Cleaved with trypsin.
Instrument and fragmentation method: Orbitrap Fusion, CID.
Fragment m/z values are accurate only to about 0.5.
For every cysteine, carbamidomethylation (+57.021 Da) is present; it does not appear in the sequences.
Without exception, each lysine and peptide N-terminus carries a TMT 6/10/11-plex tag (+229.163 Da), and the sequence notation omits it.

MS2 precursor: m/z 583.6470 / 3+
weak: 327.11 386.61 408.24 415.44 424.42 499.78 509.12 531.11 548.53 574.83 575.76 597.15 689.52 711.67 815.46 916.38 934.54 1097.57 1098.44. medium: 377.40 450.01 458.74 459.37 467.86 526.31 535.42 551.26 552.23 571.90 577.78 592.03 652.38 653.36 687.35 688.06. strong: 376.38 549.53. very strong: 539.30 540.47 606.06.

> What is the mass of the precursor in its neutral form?
1747.919 Da = 3 × (m/z − 1.00728).

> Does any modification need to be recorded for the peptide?
No modifications to list.

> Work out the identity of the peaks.
376.38: y1, 377.40: y1 13C, 408.24: y4 2+, 424.42: b5 2+, 458.74: b6-H2O 2+, 467.86: b6 2+, 539.30: y2, 540.47: b7-H2O 2+, 549.53: b7 2+, 577.78: parent-H2O 3+, 606.06: b8 2+, 652.38: y3, 653.36: y3 13C, 687.35: b9 2+, 815.46: y4, 934.54: b6, 1097.57: b7, 1098.44: b7 13C

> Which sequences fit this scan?
- HETYSSYIYK (secure, 99%)

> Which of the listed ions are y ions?
y1, y2, y3 and y4.

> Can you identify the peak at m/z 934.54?
m/z 934.54 represents b6, namely the first 6 residues (HETYSS), charge 1+.